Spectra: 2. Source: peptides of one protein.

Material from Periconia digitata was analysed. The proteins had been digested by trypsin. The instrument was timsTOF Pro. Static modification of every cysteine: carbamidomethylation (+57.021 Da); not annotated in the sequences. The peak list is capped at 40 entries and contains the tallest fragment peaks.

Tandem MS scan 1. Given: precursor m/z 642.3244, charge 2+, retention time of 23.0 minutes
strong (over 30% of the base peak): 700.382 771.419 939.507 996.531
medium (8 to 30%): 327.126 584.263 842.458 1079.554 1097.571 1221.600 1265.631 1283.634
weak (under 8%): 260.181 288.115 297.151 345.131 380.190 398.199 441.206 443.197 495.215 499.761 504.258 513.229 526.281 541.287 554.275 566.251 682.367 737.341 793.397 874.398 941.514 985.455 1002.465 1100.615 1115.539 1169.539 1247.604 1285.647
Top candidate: DATGPAAPVDELK, 99%
Ions assigned: b3 = 288.12; internal GPAA = 297.15; b4-H2O = 327.13; b4 = 345.13; b6-H2O = 495.22; y4 = 504.26; b6 = 513.23; internal PVDEL = 554.28; b7-H2O = 566.25; b7 = 584.26; y6-H2O = 682.37; y6 = 700.38; y7 = 771.42; y8 = 842.46; y9 = 939.51; y10 = 996.53; y11-H2O = 1079.55; y11 = 1097.57; parent = 1283.63

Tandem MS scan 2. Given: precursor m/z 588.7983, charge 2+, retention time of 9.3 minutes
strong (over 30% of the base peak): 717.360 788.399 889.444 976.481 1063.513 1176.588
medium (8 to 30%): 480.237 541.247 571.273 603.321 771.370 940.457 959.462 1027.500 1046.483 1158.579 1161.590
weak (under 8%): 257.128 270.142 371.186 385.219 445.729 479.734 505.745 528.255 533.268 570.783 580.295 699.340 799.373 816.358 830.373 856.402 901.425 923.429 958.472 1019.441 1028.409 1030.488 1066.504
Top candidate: LSSTANAFHTK, 99%
Ions assigned: b3-H2O = 270.14; b4-H2O = 371.19; y3 = 385.22; y9-H2O²⁺ = 479.73; y9-NH3²⁺ = 480.24; parent-NH3²⁺ = 580.30; y5 = 603.32; y6-H2O = 699.34; y6 = 717.36; y7-NH3 = 771.37; y7 = 788.40; y8 = 889.44; y9-H2O = 958.47; y9-NH3 = 959.46; y9 = 976.48; b10 = 1030.49; y10-NH3 = 1046.48; y10 = 1063.51; parent = 1176.59

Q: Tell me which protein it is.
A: Phosphatidylinositol transfer protein SFH5 (PDIGIT_LOCUS13756, A0A9W4UQR0).

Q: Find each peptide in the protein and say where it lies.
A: DATGPAAPVDELK (59-71), LSSTANAFHTK (132-142).

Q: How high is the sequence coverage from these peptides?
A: Sequence coverage: 24/377 residues, 6%.